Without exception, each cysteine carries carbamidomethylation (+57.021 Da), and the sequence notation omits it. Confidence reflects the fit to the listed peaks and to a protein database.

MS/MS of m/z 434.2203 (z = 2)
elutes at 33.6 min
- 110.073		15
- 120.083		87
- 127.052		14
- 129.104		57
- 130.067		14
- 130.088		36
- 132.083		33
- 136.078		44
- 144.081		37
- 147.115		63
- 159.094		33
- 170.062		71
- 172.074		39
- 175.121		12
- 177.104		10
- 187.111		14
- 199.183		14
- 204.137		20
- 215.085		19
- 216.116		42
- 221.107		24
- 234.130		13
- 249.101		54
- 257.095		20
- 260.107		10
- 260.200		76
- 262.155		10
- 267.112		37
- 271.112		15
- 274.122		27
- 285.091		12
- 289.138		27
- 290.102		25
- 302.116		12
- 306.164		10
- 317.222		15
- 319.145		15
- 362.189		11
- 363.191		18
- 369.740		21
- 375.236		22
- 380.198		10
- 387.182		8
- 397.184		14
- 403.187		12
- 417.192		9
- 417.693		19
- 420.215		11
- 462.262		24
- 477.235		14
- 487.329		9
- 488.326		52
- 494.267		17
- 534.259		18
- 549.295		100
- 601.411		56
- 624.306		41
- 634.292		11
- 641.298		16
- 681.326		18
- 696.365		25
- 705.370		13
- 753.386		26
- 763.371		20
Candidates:
  NGFSSDLK | 99%
Calculated monoisotopic mass: 866.4134 Da; Mass error: +14.6 ppm; Share of listed intensity explained: 37%; Protein match: YvlB/LiaX N-terminal domain-containing protein (RAK27_08825, A0AAW9JT34); Organism: Carnobacterium maltaromaticum; Measured neutral mass: 866.426 Da
Ion assignments:
mz,ion
120.08,imm. F
129.10,y1-H2O+
130.09,y1-NH3+
144.08,a2+
147.12,y1+
172.07,b2+
260.20,y2+
290.10,int SSD
302.12,b3-NH3+
319.15,b3+
403.19,int SSDL
462.26,y4+
549.30,y5+
696.37,y6+
753.39,y7+

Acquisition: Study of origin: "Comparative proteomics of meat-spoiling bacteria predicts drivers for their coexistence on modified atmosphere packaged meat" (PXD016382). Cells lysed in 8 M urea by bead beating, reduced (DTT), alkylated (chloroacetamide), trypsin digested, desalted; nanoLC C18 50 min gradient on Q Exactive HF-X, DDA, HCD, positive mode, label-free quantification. Recorded for this sample: material: bacterial cells; medium: meat simulation medium; time: exponential growth phase. Proteolysis was carried out with trypsin. Note that the data were acquired on Q Exactive HF-X with HCD fragmentation.